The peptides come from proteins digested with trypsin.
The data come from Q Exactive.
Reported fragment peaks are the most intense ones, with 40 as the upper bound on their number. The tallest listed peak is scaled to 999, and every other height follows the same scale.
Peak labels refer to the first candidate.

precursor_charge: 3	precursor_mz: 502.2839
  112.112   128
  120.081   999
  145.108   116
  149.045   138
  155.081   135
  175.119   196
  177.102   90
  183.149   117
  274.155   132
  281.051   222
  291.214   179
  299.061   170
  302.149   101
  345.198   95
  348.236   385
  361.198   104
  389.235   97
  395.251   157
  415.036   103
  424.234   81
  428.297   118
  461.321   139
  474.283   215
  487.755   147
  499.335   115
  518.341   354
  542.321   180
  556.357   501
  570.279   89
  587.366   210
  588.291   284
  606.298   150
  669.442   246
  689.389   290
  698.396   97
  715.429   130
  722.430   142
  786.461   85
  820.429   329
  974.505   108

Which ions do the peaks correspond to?
588.29 → b4-H2O
474.28 → y3
587.37 → y4
175.12 → y1
606.30 → b4
715.43 → y5
145.11 → cleaved tag
361.20 → y2
698.40 → y5-NH3
786.46 → y6

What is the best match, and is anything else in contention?
(+144.10)-WTSSIAQLLWR (confidence 99%)

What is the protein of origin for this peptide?
Rho guanine nucleotide exchange factor 40 (Arhgef40, Q3UPH7), residues 1361 to 1371.

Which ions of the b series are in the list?
b4.

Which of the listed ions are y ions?
y1, y2, y3, y4, y5 and y6.